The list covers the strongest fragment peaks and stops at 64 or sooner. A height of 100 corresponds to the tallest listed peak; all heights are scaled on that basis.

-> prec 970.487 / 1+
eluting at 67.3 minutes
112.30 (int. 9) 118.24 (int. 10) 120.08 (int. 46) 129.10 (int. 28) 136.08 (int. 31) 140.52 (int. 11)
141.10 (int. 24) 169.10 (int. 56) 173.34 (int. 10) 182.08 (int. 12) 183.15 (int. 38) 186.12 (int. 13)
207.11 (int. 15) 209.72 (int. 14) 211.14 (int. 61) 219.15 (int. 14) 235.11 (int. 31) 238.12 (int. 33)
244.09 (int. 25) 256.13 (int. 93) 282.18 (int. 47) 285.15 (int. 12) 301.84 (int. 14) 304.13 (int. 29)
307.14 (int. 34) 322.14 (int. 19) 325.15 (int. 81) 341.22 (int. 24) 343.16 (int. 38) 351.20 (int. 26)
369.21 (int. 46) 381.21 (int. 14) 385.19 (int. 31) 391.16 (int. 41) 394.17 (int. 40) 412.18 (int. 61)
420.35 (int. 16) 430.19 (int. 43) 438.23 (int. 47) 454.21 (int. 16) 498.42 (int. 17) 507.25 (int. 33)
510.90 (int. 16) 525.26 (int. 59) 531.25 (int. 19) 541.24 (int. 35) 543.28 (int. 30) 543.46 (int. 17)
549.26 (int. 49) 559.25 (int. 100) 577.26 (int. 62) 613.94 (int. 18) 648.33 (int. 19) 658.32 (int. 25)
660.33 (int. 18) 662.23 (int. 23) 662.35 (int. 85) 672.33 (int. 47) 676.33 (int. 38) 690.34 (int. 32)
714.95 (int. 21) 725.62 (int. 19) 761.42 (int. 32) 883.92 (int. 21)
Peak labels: 182.08 [y1], 211.14 [b2], 282.18 [b3], 369.21 [b4], 543.28 [b6], 690.34 [b7], 351.20 [b4-H2O], 438.23 [b5-H2O], 525.26 [b6-H2O], 672.33 [b7-H2O], 183.15 [a2], 341.22 [a4], 662.35 [a7], 238.12 [internal-PAS-H2O], 256.13 [internal-PAS], 304.13 [internal-SSF-H2O], 322.14 [internal-SSF], 343.16 [internal-PASS], 430.19 [internal-PASSS], 577.26 [internal-PASSSF], 120.08 [imm(F)], 136.08 [imm(Y)]
Rank 1: IPASSSFVY
P(correct): 99%
Modified residues: none
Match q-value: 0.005
From protein: Gigaxonin (GAN, Q9H2C0)
Position in protein: 512-520
Residues the ladder does not order: I1-P2

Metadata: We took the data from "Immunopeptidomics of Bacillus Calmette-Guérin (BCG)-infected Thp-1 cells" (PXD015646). The study looks for mycobacterial peptides presented by HLA molecules on THP-1 macrophages infected with BCG, to find new tuberculosis vaccine antigens. HLA class I (W6/32) peptides were eluted from infected cells under several conditions (live or heat-killed BCG, with or without IFN-gamma plus anti-IL10, harvested at 1 or 7 days). Each sample was split into two HPLC fraction pools. No digest: the peptides were measured without adding a protease. MS/MS acquired on Orbitrap Fusion Lumos.